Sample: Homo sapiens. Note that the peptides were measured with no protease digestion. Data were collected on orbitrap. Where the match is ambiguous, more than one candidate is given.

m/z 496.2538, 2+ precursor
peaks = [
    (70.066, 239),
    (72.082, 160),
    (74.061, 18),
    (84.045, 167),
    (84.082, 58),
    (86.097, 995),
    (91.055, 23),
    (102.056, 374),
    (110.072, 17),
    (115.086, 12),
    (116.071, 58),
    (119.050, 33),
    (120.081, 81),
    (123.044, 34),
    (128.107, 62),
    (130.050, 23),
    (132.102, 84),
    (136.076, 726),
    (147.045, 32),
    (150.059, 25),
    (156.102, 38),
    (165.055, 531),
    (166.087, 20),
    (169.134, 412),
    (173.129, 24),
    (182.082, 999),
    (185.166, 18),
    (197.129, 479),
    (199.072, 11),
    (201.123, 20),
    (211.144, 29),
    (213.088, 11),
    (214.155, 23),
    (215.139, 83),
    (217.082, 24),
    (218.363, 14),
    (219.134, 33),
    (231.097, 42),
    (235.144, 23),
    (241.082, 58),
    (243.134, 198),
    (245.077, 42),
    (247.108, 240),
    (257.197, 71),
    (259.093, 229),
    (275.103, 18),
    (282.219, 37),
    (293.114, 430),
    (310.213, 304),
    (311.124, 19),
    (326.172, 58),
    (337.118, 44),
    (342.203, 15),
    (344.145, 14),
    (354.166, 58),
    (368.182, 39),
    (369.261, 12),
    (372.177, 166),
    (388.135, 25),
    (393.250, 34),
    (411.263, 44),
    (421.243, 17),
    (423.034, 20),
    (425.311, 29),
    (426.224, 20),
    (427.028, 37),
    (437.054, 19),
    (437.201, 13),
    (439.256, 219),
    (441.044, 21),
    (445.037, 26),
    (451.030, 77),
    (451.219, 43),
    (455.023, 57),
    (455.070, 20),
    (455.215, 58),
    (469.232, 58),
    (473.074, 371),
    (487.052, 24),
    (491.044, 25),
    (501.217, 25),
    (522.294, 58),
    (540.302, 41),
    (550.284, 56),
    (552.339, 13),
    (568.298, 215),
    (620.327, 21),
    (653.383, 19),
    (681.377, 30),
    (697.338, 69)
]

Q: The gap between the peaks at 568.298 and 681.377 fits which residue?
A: The gap comes to 113.079. The residue that fits is leucine or isoleucine (L/I), residue mass 113.084.

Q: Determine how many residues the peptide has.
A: A total of 8 residues.

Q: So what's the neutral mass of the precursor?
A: Take the m/z, subtract 1.00728, multiply what remains by 2, and you get 990.493 Da.

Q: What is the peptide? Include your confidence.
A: EEIPVLEY - 0.99

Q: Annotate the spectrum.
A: y1 182.082, y2 311.124, y5 620.327, b2 259.093, b3 372.177, b4 469.232, b5 568.298, b6 681.377, y2-H2O 293.114, b2-H2O 241.082, b3-H2O 354.166, b4-H2O 451.219, b5-H2O 550.284, a1 102.056, a2 231.097, a5 540.302, int(PV-CO) 169.134, int(PV) 197.129, int(IP) 211.144, int(EI-CO) 215.139, int(EI) 243.134, int(IPV) 310.213, int(VLE) 342.203, int(EIPV) 439.256, imm P 70.066, imm V 72.082, imm E-H2O 84.045, imm L/I 86.097, imm Y 136.076

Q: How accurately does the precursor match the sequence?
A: Calc. m/z 496.2528, error +2.1 ppm.